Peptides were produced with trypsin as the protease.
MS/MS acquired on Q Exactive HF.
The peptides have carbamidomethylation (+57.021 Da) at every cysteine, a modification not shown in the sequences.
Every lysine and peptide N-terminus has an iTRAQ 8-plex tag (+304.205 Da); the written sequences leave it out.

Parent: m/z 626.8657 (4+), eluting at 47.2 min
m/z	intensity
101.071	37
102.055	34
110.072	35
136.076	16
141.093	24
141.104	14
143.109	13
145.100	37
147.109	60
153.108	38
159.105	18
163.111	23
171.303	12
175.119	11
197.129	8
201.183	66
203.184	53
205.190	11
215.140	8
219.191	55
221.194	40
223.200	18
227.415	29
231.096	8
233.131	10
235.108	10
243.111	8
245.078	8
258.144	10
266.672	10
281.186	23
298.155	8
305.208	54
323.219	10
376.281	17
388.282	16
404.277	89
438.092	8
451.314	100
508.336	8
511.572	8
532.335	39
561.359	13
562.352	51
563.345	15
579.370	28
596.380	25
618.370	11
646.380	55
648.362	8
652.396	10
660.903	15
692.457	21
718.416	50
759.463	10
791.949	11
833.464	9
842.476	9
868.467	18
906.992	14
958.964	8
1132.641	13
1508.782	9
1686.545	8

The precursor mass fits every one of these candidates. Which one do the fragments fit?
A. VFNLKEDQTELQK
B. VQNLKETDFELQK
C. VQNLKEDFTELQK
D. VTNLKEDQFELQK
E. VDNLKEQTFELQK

C, which is VQNLKEDFTELQK. Counting the matched b and y ions gives 7 for A, 11 for B, 13 for C, 6 for D and 7 for E.

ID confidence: 0.99
Peaks accounted for: 451.31: y1, 579.37: y2, 692.46: y3, 404.28: b1, 532.34: b2, 646.38: b3, 759.46: b4, 596.38: b5(2+), 660.90: b6(2+), 718.42: b7(2+), 791.95: b8(2+), 842.48: b9(2+), 906.99: b10(2+), 561.36: y2-18, 562.35: y2-17, 652.40: b6-17(2+), 833.46: b9-18(2+), 376.28: a1, 101.07: immonium Q, 102.06: immonium E, 305.21: tag ion